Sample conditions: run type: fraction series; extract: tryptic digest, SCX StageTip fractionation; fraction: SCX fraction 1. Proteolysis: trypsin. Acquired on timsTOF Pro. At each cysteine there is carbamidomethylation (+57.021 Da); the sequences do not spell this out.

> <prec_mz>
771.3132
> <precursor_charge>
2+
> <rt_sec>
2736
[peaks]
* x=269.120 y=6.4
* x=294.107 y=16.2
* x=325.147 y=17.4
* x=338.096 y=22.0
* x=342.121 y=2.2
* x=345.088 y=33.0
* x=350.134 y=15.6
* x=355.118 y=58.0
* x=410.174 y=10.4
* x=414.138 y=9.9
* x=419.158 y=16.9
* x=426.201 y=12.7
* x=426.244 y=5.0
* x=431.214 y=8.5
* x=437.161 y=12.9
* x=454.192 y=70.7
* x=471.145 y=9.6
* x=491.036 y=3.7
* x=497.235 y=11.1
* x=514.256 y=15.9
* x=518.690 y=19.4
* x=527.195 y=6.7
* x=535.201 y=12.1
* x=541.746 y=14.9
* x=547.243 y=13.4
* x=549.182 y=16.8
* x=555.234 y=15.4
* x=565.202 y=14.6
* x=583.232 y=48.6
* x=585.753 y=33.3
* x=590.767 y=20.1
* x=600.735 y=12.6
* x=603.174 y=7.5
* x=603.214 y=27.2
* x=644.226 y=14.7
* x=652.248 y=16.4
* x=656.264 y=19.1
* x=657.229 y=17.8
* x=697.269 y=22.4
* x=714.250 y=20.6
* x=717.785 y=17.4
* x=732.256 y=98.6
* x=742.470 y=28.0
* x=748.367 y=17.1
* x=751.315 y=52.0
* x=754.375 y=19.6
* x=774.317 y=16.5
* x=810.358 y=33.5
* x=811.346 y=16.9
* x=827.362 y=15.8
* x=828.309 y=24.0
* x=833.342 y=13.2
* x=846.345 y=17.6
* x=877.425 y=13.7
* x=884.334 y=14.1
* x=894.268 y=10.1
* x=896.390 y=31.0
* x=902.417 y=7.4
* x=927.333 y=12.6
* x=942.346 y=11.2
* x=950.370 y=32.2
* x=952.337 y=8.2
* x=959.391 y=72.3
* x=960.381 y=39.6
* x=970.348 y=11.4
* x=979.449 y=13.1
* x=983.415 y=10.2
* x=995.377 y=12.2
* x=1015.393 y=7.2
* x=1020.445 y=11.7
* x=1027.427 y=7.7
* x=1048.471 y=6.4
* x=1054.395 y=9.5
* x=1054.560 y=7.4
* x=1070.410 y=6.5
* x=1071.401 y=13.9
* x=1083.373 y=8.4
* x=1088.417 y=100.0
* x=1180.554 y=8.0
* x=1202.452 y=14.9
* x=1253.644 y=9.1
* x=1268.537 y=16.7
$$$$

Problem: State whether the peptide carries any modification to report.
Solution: Yes, modified as follows: cyclisation to pyroglutamate on the N-terminus and oxidation on M9.

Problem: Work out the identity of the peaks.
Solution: 603.214 y5, 732.256 y6 +E, 959.391 y8 +NL, 1088.417 y9 +E, 355.118 b3 +[-17.0265]-QNE, 454.192 b4 +V, 583.232 b5 +E, 697.269 b6 +N, 810.358 b7 +L, 714.250 y6-18, 828.309 y7-17, 942.346 y8-17, 1070.410 y9-18, 1071.401 y9-17, 338.096 b3-17, 437.161 b4-17, 555.234 a5, 414.138 EM[+15.9949]H internal

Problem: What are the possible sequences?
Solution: [-17.0265]-QNEVENLEM[+15.9949]HNEG
Match probability: 0.99

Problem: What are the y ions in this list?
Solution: y5, y6, y8 and y9.